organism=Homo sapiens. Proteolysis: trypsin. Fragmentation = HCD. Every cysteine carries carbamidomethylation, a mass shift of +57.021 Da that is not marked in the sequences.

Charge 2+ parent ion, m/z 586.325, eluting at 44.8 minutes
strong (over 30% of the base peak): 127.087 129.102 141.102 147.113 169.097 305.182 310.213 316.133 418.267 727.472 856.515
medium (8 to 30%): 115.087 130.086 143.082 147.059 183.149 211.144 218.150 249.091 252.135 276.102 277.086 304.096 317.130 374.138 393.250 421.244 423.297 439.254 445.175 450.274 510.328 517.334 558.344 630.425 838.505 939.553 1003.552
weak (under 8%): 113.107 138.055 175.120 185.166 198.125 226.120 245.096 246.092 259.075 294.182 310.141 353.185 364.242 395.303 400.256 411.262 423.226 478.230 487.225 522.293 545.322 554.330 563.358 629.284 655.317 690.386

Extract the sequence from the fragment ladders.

The precursor at m/z 586.325 with charge 2+ has a neutral mass of 1170.635 Da.

y ions: C-terminus first, starting mass water plus a proton (19.018):
y1 147.113: +128.095 = K
y2 218.150: +71.037 = A
y3 305.182: +87.032 = S
y4 418.267: +113.085 = L/I
y5 517.334: +99.067 = V
y6 630.425: +113.091 = L/I
y7 727.472: +97.047 = P
y8 856.515: +129.043 = E
The whole peptide (MH+) lies 315.13 above the last y ion, matching perhaps E + W (order unknown)

b-ion ladder, read starting at the N-terminus, from a single proton (1.007):
b 316.133: +315.126 = perhaps E + W (order unknown)
b 445.175: +129.042 = E
b 655.317: +210.142 = perhaps L/I + P (order unknown)

These singly charged ions give only part of the sequence: [315.126]EPLVLSAK. L is written for L/I.

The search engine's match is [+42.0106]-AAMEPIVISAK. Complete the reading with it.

- [+42.0106]-AAM: calculated 315.125, observed 315.126
Calculated mass 1170.632 Da; observed 1170.635 Da.

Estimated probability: 0.99
Peak assignments:
- 129.102: y1-H2O+
- 130.086: y1-NH3+
- 147.113: y1+
- 218.150: y2+
- 305.182: y3+
- 310.213: internal PIV
- 316.133: b3+
- 364.242: y7++
- 400.256: y4-H2O+
- 418.267: y4+
- 423.297: internal PIVI
- 439.254: internal EPIV
- 445.175: b4+
- 510.328: internal PIVIS
- 517.334: y5+
- 630.425: y6+
- 655.317: b6+
- 727.472: y7+
- 838.505: y8-H2O+
- 856.515: y8+